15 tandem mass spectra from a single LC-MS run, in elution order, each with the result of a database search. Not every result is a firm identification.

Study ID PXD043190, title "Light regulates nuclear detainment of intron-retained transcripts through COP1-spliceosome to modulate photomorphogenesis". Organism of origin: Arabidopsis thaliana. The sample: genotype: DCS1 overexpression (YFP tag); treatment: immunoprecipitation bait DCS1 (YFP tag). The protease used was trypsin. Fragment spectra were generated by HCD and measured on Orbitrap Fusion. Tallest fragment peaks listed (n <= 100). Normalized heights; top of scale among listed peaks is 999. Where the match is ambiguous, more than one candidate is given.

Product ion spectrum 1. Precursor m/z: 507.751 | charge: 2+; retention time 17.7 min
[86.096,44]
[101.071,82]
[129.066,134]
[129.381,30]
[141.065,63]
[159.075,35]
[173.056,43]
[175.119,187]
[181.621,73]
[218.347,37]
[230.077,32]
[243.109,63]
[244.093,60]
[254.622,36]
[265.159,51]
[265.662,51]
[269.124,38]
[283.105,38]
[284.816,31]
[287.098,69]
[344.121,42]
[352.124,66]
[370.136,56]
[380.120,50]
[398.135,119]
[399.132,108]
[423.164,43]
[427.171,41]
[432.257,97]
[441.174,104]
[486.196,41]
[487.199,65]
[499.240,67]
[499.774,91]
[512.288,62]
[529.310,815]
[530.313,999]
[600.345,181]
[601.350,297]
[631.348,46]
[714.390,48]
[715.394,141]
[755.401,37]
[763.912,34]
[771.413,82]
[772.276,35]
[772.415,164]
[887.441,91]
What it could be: {"AGDGNAPGSIR": "near certain"}
Modifications: none | Matched intensity: 45% | Cleavage: one end was not made by the enzyme
Labelled peaks: 86.10 = immonium L/I, 101.07 = a2, 129.07 = b2, 173.06 = int(GD), 175.12 = y1, 230.08 = int(GDG), 243.11 = int(GNA), 244.09 = b3, 265.16 = y5++, 283.11 = b4-H2O, 287.10 = int(DGN), 344.12 = int(GDGN), 398.14 = b5-NH3, 432.26 = y4, 486.20 = b6, 499.24 = precursor-NH3++, 512.29 = y5-NH3, 529.31 = y5, 600.35 = y6, 714.39 = y7, 771.41 = y8

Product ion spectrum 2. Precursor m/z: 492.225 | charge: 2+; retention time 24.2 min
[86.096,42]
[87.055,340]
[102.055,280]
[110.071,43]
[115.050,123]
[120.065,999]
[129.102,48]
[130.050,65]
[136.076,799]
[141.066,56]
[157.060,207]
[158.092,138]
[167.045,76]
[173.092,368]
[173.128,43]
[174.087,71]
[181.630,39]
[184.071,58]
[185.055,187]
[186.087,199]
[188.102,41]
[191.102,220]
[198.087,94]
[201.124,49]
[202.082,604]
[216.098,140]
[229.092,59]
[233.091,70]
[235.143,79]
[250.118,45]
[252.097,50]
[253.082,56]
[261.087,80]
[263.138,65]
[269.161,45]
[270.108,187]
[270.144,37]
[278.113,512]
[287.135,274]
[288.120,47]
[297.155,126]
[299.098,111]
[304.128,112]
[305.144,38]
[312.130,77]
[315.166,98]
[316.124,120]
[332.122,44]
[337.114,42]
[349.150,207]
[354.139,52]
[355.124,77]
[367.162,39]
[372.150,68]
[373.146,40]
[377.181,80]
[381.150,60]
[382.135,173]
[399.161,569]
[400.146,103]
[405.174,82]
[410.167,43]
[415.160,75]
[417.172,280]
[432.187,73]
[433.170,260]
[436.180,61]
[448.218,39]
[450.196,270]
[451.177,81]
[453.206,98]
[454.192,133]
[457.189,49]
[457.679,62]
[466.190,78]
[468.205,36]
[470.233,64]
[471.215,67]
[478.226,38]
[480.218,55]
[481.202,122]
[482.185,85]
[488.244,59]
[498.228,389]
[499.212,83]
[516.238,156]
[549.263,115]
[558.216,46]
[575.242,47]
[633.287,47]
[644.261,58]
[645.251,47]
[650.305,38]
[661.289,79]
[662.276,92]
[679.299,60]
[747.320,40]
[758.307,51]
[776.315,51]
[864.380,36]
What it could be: {"SNNTVYNAT": "near certain"}
Modifications: none | Matched intensity: 71% | Cleavage: one end was not made by the enzyme
Labelled peaks: 87.06 = immonium N, 102.06 = y1-H2O, 120.07 = y1, 136.08 = immonium Y, 158.09 = int(NA-CO), 173.09 = y2-H2O, 173.13 = int(TV-CO), 174.09 = a2, 184.07 = b2-H2O, 185.06 = b2-NH3, 186.09 = int(NA), 188.10 = int(NT-CO), 191.10 = y2, 198.09 = int(NT-H2O), 201.12 = int(TV), 202.08 = b2, 216.10 = int(NT), 229.09 = int(NN), 235.14 = int(VY-CO), 250.12 = int(YN-CO), 263.14 = int(VY), 278.11 = int(YN), 287.14 = y3-H2O, 288.12 = y3-NH3, 297.16 = int(NTV-H2O), 299.10 = b3-NH3, 305.14 = y3, 315.17 = int(NTV), 316.12 = b3, 349.15 = int(YNA), 377.18 = int(VYN), 399.16 = b4-H2O, 400.15 = b4-NH3, 417.17 = b4, 448.22 = int(VYNA), 450.20 = y4-H2O, 451.18 = y4-NH3, 468.21 = y4, 478.23 = int(NTVY), 488.24 = a5, 498.23 = b5-H2O, 499.21 = b5-NH3, 516.24 = b5, 549.26 = y5-H2O, 650.31 = y6-H2O, 661.29 = b6-H2O, 662.28 = b6-NH3, 679.30 = b6, 776.32 = b7-NH3, 864.38 = b8

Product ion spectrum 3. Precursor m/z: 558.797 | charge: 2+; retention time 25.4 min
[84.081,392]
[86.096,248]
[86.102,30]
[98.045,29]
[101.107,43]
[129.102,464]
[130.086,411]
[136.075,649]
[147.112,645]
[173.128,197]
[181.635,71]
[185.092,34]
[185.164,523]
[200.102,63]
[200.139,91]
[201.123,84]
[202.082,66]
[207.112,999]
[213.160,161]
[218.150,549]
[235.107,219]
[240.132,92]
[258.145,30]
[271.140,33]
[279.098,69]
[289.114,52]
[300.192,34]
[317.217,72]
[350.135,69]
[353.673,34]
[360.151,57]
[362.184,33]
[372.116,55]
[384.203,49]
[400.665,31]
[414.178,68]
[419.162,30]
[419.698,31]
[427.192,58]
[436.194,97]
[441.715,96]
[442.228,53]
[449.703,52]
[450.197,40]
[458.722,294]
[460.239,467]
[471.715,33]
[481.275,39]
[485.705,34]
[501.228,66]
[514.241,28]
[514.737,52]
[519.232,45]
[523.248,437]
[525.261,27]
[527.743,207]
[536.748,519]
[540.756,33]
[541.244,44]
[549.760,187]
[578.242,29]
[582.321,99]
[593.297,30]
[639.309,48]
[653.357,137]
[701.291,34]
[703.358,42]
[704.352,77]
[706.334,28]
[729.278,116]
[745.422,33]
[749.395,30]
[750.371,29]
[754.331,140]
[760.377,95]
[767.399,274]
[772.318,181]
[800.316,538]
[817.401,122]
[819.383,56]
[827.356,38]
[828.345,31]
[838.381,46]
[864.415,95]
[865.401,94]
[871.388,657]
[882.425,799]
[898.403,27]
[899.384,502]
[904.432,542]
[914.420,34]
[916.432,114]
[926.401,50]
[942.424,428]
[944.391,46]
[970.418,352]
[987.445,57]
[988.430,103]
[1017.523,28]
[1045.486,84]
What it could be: {"VLSGGGSVPSEK": "near certain"}
Modifications: none | Matched intensity: 27% | Cleavage: one end was not made by the enzyme
Labelled peaks: 84.08 = immonium K-NH3, 86.10 = immonium L/I, 101.11 = immonium K, 129.10 = y1-H2O, 130.09 = y1-NH3, 147.11 = y1, 185.16 = a2, 202.08 = int(SGG), 213.16 = b2, 258.15 = y2-H2O, 300.19 = b3, 442.23 = y4-H2O, 460.24 = y4, 703.36 = y7, 760.38 = y8, 817.40 = y9, 904.43 = y10, 1017.52 = y11

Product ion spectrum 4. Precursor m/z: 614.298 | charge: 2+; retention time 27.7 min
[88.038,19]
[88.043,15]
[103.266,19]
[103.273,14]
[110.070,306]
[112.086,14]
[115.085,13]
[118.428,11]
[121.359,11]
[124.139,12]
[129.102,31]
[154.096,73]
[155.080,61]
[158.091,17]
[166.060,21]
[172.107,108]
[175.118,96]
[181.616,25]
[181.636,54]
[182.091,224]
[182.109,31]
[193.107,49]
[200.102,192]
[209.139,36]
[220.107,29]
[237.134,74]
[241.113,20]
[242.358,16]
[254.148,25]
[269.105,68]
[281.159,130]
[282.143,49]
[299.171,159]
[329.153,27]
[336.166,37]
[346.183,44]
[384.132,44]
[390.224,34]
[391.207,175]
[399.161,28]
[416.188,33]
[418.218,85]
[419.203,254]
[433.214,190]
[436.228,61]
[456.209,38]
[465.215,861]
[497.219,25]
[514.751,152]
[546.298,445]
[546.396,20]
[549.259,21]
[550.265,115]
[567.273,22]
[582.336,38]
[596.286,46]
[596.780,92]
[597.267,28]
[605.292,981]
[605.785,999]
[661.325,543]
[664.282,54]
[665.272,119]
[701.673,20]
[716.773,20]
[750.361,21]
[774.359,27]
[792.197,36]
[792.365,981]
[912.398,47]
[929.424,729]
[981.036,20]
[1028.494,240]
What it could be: {"QAVHMDISGNR": "near certain"}
Modifications: none | Matched intensity: 88% | Cleavage: one end was not made by the enzyme
Labelled peaks: 88.04 = immonium D, 110.07 = immonium H, 112.09 = immonium R-NH3, 158.09 = y1-NH3, 172.11 = a2, 175.12 = y1, 182.09 = b2-H2O, 200.10 = b2, 209.14 = int(VH-CO), 237.13 = int(VH), 241.11 = int(HM-CO), 269.11 = int(HM), 281.16 = b3-H2O, 282.14 = b3-NH3, 299.17 = b3, 329.15 = y3-NH3, 346.18 = y3, 384.13 = int(HMD), 416.19 = y4-NH3, 418.22 = b4-H2O, 419.20 = b4-NH3, 433.21 = y4, 436.23 = b4, 456.21 = y8-H2O++, 465.22 = y8++, 497.22 = int(HMDI), 514.75 = y9++, 546.30 = y5, 549.26 = b5-H2O, 550.27 = y10++, 567.27 = b5, 605.29 = precursor-H2O++, 605.79 = precursor-NH3++, 661.33 = y6, 664.28 = b6-H2O, 665.27 = b6-NH3, 774.36 = y7-H2O, 792.37 = y7, 912.40 = y8-NH3, 929.42 = y8, 1028.49 = y9

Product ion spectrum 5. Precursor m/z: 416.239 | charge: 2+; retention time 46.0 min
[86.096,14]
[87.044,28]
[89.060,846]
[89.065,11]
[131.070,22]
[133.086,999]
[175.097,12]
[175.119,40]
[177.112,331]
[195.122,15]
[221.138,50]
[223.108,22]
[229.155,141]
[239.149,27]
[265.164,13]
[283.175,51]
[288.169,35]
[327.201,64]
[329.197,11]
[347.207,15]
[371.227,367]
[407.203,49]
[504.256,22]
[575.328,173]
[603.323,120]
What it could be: {"SYRPVPL": "toss-up"}
Labelled peaks: 86.10 = immonium L/I, 223.11 = a2, 229.16 = y2, 407.20 = b3, 504.26 = b4, 575.33 = a5, 603.32 = b5

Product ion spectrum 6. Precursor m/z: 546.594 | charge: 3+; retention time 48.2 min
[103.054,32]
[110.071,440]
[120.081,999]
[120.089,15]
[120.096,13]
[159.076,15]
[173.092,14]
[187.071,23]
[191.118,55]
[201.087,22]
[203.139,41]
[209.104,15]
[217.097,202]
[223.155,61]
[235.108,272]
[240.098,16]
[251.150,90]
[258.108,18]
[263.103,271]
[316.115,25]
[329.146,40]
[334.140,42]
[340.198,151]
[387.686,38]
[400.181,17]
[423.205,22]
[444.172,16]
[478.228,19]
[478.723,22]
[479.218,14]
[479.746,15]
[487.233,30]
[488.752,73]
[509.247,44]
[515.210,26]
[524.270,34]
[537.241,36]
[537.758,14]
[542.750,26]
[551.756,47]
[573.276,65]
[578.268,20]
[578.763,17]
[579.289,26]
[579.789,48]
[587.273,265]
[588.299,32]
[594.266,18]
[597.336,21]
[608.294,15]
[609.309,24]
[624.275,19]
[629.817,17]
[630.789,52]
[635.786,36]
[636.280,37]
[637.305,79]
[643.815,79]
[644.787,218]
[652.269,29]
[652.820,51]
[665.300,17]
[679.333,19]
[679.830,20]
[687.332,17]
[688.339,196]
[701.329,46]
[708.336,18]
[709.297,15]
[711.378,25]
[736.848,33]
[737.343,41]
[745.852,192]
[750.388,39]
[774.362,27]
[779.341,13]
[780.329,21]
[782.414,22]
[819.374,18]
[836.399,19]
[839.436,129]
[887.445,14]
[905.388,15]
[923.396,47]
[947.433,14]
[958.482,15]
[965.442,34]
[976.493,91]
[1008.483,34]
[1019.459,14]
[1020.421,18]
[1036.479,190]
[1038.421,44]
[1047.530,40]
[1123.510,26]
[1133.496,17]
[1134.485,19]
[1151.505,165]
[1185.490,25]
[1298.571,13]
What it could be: {"FDAEQAHGANSGIHIA": "near certain"}
Modifications: none | Matched intensity: 61% | Cleavage: one end was not made by the enzyme
Labelled peaks: 110.07 = immonium H, 120.08 = immonium F, 159.08 = int(DA-CO), 173.09 = int(AE-CO), 187.07 = int(DA), 201.09 = int(AE), 203.14 = y2, 209.10 = int(AH), 223.16 = int(IH-CO), 235.11 = a2, 240.10 = int(EQ-H2O), 251.15 = int(IH), 258.11 = int(EQ), 263.10 = b2, 316.12 = int(DAE), 329.15 = int(AEQ), 334.14 = b3, 340.20 = y3, 400.18 = int(AEQA), 444.17 = int(DAEQ), 479.75 = y10-H2O++, 488.75 = y10++, 524.27 = y11++, 579.29 = y12-H2O++, 579.79 = y12-NH3++, 588.30 = y12++, 597.34 = y6, 643.82 = y13-H2O++, 652.82 = y13++, 679.33 = y14-H2O++, 679.83 = y14-NH3++, 688.34 = y14++, 711.38 = y7, 736.85 = y15-H2O++, 737.34 = y15-NH3++, 745.85 = y15++, 782.41 = y8, 839.44 = y9, 958.48 = y10-H2O, 976.49 = y10, 1047.53 = y11, 1185.49 = b12, 1298.57 = b13

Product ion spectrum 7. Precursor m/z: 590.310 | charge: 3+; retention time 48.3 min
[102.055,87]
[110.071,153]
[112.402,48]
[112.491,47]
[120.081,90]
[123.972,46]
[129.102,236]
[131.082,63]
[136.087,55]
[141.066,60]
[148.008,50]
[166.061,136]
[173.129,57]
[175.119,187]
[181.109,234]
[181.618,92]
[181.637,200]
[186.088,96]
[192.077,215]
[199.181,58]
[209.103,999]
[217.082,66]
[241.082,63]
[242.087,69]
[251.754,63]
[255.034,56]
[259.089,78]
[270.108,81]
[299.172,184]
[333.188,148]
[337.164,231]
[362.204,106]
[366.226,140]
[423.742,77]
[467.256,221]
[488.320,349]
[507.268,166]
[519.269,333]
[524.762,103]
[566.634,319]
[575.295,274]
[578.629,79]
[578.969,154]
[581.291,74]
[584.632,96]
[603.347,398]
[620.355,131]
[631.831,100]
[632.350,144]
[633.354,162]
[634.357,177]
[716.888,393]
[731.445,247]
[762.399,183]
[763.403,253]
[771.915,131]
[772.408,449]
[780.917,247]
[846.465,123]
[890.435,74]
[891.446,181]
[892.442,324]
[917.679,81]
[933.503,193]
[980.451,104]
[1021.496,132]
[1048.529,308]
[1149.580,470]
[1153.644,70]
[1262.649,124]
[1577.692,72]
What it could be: {"AHQGLITDSDKDSILR": "near certain"}
Modifications: none | Matched intensity: 60% | Cleavage: one end was not made by the enzyme
Labelled peaks: 110.07 = immonium H, 175.12 = y1, 181.11 = a2, 186.09 = int(QG), 209.10 = b2, 217.08 = int(TD), 299.17 = int(QGL), 337.16 = b3, 366.23 = y6++, 423.74 = y7++, 467.26 = y8++, 488.32 = y4, 507.27 = b5, 524.76 = y9++, 566.63 = y15+++, 575.30 = y10++, 584.63 = precursor-NH3+++, 603.35 = y5, 620.36 = b6, 631.83 = y11++, 716.89 = y13++, 731.45 = y6, 771.92 = y14-H2O++, 772.41 = y14-NH3++, 780.92 = y14++, 846.47 = y7, 933.50 = y8, 1048.53 = y9, 1149.58 = y10, 1262.65 = y11

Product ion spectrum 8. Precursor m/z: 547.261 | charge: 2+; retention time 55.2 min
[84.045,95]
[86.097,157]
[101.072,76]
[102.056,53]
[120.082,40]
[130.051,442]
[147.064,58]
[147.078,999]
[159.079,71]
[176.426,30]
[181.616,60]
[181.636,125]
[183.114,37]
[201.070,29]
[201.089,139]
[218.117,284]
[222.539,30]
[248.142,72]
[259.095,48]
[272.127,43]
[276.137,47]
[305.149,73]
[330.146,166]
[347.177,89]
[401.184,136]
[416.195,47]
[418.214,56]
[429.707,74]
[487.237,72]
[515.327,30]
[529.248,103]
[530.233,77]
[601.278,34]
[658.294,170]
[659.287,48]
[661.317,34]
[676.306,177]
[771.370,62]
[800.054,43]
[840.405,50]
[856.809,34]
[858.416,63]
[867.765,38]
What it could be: {"QFAAEEISAQ": "near certain"}
Modifications: none | Matched intensity: 82% | Cleavage: one end was not made by the enzyme
Labelled peaks: 84.05 = immonium E-H2O, 86.10 = immonium L/I, 101.07 = a1, 102.06 = immonium E, 120.08 = immonium F, 130.05 = y1-NH3, 147.08 = y1, 159.08 = int(SA), 201.09 = y2-NH3, 218.12 = y2, 248.14 = a2, 259.10 = int(EE), 272.13 = int(AAE), 276.14 = b2, 305.15 = y3, 330.15 = b3-NH3, 347.18 = b3, 401.18 = b4-NH3, 418.21 = b4, 529.25 = b5-H2O, 530.23 = b5-NH3, 658.29 = b6-H2O, 659.29 = y6-NH3, 676.31 = b6, 771.37 = b7-H2O, 858.42 = b8-H2O

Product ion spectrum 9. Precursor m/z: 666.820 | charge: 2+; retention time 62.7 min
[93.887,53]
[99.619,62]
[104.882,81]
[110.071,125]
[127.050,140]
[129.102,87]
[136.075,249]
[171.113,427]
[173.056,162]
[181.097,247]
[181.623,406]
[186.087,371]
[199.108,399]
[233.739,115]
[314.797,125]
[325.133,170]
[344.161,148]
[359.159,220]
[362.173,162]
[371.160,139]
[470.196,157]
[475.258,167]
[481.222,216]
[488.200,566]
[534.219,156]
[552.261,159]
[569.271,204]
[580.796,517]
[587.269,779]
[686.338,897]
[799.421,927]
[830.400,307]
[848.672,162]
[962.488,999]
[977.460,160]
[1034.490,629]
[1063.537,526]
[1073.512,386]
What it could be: {"GDPTYLVVEN[Ammonia-loss]DK": "likely"}
Labelled peaks: 129.10 = y1-H2O, 136.08 = immonium Y, 171.11 = int(PT-CO), 173.06 = b2, 181.10 = int(PT-H2O), 199.11 = int(PT), 344.16 = int(PTY-H2O), 359.16 = y3, 362.17 = int(PTY), 371.16 = b4, 470.20 = y4-H2O, 475.26 = int(PTYL), 488.20 = y4, 534.22 = b5, 580.80 = y10++, 587.27 = y5, 686.34 = y6, 799.42 = y7, 962.49 = y8, 1063.54 = y9

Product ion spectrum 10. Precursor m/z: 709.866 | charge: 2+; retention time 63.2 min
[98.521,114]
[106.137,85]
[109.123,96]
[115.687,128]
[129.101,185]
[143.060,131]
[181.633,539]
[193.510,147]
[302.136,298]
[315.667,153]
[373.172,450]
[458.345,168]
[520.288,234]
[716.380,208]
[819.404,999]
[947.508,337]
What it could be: {"SVDAVKPSDTFPR": "very likely"}
Modifications: none | Matched intensity: 54% | Cleavage: one end was not made by the enzyme
Labelled peaks: 302.14 = b3, 373.17 = b4, 520.29 = y4, 819.40 = y7, 947.51 = y8

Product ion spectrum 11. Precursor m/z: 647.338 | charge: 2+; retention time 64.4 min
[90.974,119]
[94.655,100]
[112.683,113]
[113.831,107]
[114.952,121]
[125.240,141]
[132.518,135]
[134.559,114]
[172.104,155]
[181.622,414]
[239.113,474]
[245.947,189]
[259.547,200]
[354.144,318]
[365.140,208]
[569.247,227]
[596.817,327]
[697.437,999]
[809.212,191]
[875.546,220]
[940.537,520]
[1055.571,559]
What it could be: {"THDGWPLGVGVR": "very likely"}
Modifications: none | Matched intensity: 54% | Cleavage: one end was not made by the enzyme
Labelled peaks: 239.11 = b2, 354.14 = b3, 596.82 = y11++, 697.44 = y7, 940.54 = y9, 1055.57 = y10

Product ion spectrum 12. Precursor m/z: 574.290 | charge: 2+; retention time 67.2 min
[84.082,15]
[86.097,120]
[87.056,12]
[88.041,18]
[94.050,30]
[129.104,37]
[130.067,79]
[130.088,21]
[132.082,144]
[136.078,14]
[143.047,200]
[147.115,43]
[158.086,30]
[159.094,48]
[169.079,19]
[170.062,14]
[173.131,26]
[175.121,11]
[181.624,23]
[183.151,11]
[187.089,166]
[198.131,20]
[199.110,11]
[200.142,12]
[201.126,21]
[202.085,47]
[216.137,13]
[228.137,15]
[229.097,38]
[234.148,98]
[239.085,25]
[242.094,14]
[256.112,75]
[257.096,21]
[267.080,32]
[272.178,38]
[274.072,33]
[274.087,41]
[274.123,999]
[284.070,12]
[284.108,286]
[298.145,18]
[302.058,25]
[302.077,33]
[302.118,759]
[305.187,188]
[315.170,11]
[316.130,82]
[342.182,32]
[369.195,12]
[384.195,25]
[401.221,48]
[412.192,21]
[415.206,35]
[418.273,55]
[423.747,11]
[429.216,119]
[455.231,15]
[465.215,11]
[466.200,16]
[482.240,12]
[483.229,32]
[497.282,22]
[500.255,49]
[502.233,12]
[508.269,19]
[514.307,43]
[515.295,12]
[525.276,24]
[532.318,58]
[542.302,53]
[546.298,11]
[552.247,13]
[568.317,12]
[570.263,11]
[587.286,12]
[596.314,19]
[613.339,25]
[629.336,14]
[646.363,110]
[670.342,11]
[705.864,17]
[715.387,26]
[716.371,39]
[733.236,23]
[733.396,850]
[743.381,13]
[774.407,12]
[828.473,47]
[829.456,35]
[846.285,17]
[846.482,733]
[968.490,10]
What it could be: {"DWLSNNIASK": "near certain"}
Modifications: none | Matched intensity: 75% | Cleavage: one end was not made by the enzyme
Labelled peaks: 84.08 = immonium K-NH3, 86.10 = immonium L/I, 87.06 = immonium N, 88.04 = a1, 129.10 = y1-H2O, 130.09 = y1-NH3, 147.12 = y1, 159.09 = immonium W, 173.13 = int(LS-CO), 200.14 = int(NI-CO), 201.13 = int(LS), 202.09 = int(SN), 216.14 = y2-H2O, 228.14 = int(NI), 229.10 = int(NN), 234.15 = y2, 274.12 = a2, 284.11 = b2-H2O, 302.12 = b2, 305.19 = y3, 315.17 = y6-NH3++, 316.13 = int(SNN), 342.18 = int(NNI), 415.21 = b3, 418.27 = y4, 423.75 = y8++, 429.22 = int(LSNN), 502.23 = b4, 508.27 = y9-NH3++, 514.31 = y5-H2O, 515.30 = y5-NH3, 532.32 = y5, 629.34 = y6-NH3, 646.36 = y6, 715.39 = y7-H2O, 716.37 = y7-NH3, 733.40 = y7, 828.47 = y8-H2O, 829.46 = y8-NH3, 846.48 = y8

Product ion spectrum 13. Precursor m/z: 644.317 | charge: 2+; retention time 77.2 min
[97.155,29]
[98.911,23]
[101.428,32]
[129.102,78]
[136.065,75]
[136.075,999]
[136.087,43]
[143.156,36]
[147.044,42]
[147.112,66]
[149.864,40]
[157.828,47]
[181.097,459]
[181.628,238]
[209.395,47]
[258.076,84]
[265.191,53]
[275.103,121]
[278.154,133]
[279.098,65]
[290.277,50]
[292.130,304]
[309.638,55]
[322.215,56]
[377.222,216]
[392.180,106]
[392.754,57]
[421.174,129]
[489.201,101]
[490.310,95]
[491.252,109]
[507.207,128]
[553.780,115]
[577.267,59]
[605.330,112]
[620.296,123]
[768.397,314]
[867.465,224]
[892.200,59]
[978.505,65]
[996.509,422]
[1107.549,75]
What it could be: {"YQEVYDIVMK": "near certain"}
Modifications: none | Matched intensity: 68% | Cleavage: one end was not made by the enzyme
Labelled peaks: 129.10 = y1-H2O, 136.08 = immonium Y, 147.11 = y1, 275.10 = b2-NH3, 278.15 = y2, 279.10 = int(YD), 292.13 = b2, 377.22 = y3, 392.18 = int(EVY), 421.17 = b3, 490.31 = y4, 491.25 = int(VYDI), 507.21 = int(EVYD), 553.78 = y9-H2O++, 605.33 = y5, 768.40 = y6, 867.47 = y7, 978.51 = y8-H2O, 996.51 = y8, 1107.55 = y9-NH3

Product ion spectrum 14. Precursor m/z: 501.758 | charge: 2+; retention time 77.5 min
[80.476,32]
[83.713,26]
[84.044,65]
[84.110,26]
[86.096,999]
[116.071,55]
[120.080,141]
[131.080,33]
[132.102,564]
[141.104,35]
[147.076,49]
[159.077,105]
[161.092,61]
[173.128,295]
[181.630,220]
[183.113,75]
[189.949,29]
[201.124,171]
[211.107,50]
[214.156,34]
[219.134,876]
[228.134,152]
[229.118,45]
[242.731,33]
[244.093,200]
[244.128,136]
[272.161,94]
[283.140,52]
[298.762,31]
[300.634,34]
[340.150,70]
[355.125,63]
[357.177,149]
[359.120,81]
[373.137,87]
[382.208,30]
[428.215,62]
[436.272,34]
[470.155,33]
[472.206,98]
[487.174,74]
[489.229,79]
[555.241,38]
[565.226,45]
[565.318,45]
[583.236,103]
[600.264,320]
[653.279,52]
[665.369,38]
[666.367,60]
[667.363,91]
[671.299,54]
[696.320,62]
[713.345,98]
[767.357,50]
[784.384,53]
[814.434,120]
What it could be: {"LNEDQLASL": "near certain"}
Modifications: none | Matched intensity: 68% | Cleavage: one end was not made by the enzyme
Labelled peaks: 84.04 = immonium E-H2O, 86.10 = immonium L/I, 131.08 = int(AS-CO), 132.10 = y1, 159.08 = int(AS), 201.12 = y2-H2O, 211.11 = b2-NH3, 219.13 = y2, 228.13 = b2, 244.09 = int(NE), 272.16 = y3-H2O, 340.15 = b3-NH3, 355.13 = int(EDQ-H2O), 357.18 = b3, 359.12 = int(NED), 373.14 = int(EDQ), 428.22 = int(DQLA), 472.21 = b4, 583.24 = b5-NH3, 600.26 = b5, 696.32 = b6-NH3, 713.35 = b6, 767.36 = b7-NH3, 784.38 = b7

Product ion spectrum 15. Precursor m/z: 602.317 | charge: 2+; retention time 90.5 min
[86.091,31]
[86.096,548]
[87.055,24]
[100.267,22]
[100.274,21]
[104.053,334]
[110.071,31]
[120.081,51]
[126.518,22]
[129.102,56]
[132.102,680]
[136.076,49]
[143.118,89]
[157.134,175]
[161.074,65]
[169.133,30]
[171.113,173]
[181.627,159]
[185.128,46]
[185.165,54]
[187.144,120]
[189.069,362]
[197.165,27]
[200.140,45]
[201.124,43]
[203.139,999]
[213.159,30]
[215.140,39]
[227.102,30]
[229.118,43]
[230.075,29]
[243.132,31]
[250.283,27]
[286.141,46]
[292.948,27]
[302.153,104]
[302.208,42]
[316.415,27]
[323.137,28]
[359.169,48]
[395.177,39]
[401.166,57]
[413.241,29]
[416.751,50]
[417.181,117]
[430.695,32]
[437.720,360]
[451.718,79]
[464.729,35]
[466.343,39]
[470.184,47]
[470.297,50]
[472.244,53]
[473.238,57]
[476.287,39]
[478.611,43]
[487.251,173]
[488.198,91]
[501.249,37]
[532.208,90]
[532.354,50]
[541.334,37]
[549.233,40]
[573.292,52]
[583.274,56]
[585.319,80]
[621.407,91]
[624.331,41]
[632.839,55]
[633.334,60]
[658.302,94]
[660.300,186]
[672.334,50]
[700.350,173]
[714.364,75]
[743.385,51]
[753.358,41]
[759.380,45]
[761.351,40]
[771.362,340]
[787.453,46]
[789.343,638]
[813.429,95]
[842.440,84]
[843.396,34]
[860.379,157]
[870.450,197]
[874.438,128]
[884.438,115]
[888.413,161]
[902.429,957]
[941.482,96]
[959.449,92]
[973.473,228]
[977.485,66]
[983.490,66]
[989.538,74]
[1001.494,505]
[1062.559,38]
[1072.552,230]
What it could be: {"MGLDDKEIVAL": "near certain"}
Modifications: none | Matched intensity: 57% | Cleavage: one end was not made by the enzyme
Labelled peaks: 86.10 = immonium L/I, 104.05 = immonium M, 132.10 = y1, 143.12 = int(GL-CO), 161.07 = a2, 171.11 = int(GL), 185.13 = y2-H2O, 185.17 = int(IV-CO), 189.07 = b2, 201.12 = int(LD-CO), 203.14 = y2, 213.16 = int(IV), 215.14 = int(EI-CO), 229.12 = int(LD), 243.13 = int(EI), 286.14 = int(GLD), 302.15 = b3, 302.21 = y3, 395.18 = b7++, 401.17 = int(GLDD), 413.24 = int(EIVA), 417.18 = b4, 451.72 = b8++, 470.30 = int(KEIV), 488.20 = int(DDKE), 501.25 = b9++, 532.21 = b5, 660.30 = b6, 761.35 = a7, 787.45 = y7, 789.34 = b7, 874.44 = a8, 902.43 = b8, 983.49 = b9-H2O, 1001.49 = b9